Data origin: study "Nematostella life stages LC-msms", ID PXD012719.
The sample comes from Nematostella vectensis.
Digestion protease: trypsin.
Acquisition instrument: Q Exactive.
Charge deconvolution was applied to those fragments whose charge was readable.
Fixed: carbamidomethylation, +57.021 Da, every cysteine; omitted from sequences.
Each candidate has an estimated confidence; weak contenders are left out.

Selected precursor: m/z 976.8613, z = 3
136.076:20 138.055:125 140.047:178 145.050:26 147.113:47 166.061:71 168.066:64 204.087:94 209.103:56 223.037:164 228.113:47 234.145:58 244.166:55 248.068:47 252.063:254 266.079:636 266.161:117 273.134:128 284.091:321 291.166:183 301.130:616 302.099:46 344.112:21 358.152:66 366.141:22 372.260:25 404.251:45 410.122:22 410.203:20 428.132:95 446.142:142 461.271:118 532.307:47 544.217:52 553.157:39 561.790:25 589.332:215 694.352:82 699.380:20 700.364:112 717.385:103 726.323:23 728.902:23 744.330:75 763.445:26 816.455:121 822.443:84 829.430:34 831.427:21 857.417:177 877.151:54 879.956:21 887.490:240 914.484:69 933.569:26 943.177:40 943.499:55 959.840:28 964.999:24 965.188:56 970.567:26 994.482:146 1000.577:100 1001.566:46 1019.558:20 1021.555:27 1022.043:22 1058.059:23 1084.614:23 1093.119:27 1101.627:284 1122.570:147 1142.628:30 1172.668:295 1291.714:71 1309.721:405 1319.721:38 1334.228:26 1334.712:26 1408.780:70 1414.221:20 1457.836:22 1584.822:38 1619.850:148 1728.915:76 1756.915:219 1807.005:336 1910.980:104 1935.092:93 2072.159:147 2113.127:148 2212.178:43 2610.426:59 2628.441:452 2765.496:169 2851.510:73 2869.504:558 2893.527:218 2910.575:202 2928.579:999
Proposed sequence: YHGGESLIHKPTSLVHATLAVQGAGLGSK (prob. 0.99)
Monoisotopic mass: 2927.5617 Da; Precursor mass error: +0.1 ppm; Explained intensity: 63%; Protein match: Uncharacterized protein (NEMVEDRAFT_v1g243534, A7S8C3); Position in protein: 269-297; Order not fixed by the main ion series: G4-E5, S6-L7, P11-L14
What each peak is: Imm-Y at 136.076, y1 at 147.113, int(HA) at 209.103, y2 at 234.145, int(HK) at 266.161, a2 at 273.134, y3 at 291.166, b2 at 301.130, b3 at 358.152, y4 at 404.251, y5 at 461.271, y6 at 532.307, b5 at 544.217, b10++ at 561.790, y7 at 589.332, y8-H2O at 699.380, y8-NH3 at 700.364, y8 at 717.385, b7-H2O at 726.323, b7 at 744.330, y9 at 816.455, b8 at 857.417, y10 at 887.490, b17++ at 914.484, b18++ at 964.999, b9 at 994.482, y11 at 1000.577, b19++ at 1021.555, y12-NH3 at 1084.614, y22++ at 1093.119, y12 at 1101.627, b10 at 1122.570, y13 at 1172.668, y14-H2O at 1291.714, y14 at 1309.721, b26++ at 1319.721, y15 at 1408.780, b15 at 1619.850, a16 at 1728.915, b16 at 1756.915, y19 at 1807.005, b18-H2O at 1910.980, y20 at 1935.092, y21 at 2072.159, b20 at 2113.127, b21 at 2212.178, y27-H2O at 2610.426, y27 at 2628.441, y28 at 2765.496, precursor at 2928.579